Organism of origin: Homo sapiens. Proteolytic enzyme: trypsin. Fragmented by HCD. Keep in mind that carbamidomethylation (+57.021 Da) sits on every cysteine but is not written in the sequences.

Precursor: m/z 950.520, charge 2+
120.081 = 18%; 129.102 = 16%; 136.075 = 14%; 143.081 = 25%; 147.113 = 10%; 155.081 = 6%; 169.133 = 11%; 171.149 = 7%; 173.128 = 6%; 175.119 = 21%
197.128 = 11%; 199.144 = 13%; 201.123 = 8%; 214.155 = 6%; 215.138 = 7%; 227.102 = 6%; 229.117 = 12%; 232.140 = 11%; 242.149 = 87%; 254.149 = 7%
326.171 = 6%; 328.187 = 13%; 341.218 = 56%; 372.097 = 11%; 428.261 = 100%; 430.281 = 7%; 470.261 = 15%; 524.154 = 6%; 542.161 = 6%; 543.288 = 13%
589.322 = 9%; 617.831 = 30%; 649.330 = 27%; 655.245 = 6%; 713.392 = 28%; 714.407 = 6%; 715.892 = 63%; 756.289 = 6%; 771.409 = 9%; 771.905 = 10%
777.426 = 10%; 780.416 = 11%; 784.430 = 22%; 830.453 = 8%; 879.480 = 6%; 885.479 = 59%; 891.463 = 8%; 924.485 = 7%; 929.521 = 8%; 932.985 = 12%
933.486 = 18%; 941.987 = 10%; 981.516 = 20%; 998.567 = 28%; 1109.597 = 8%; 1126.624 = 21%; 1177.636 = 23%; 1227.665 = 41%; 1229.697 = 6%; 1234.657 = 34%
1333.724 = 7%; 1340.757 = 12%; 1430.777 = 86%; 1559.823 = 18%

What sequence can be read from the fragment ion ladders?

The precursor's neutral mass is 1899.025 Da, given m/z 950.520 and charge 2+.

y ladder from the C-terminus, baseline water + proton = 19.018:
y1 175.119: +156.101 = R
y ion 649.330: +474.211 = an open gap
y ion 777.426: +128.096 = K
y ion 924.485: +147.059 = F
y ion 981.516: +57.031 = G
y ion 1177.636: +196.120 = maybe P + V; order not shown
y ion 1234.657: +57.021 = G
y ion 1333.724: +99.067 = V
y ion 1430.777: +97.053 = P
y ion 1559.823: +129.046 = E
Final y -> MH+: 340.21 = an open gap

Reading the b ions from the N-terminus, with a proton (1.007) as the start:
b ion 143.081: +142.074 = a mass that would fit A + A
b ion 242.149: +99.068 = V
b ion 341.218: +99.069 = V
b ion 470.261: +129.043 = E

Sequence with mass gaps: [gap 142.074]VVEPVG[gap 196.120]GFK[gap 474.211]R.

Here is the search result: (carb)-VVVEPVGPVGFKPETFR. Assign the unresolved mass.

The gap of 142.074 is (carb)-V, calculated 142.074.
The gap of 196.120 is PV, calculated 196.121.
The gap of 474.211 is PETF, calculated 474.211.
Total: 1899.025 Da calculated, 1899.025 Da from the precursor.

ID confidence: firm, 99%
Ions assigned: 120.081 -> Imm-F, 143.081 -> b1, 155.081 -> internal GP, 169.133 -> internal PV-CO, 171.149 -> internal VV-CO, 175.119 -> y1, 197.128 -> internal PV, 199.144 -> internal VV, 201.123 -> internal VE-CO, 214.155 -> a2, 227.102 -> internal EP, 229.117 -> internal VE, 242.149 -> b2, 254.149 -> internal PVG, 326.171 -> internal VEP, 328.187 -> internal VVE, 341.218 -> b3, 470.261 -> b4, 589.322 -> y10^2, 617.831 -> y11^2, 649.330 -> y5, 715.892 -> y13^2, 771.409 -> y14-H2O^2, 771.905 -> y14-NH3^2, 777.426 -> y6, 780.416 -> y14^2, 879.480 -> y16^2, 924.485 -> y7, 981.516 -> y8, 1177.636 -> y10, 1234.657 -> y11, 1333.724 -> y12, 1430.777 -> y13, 1559.823 -> y14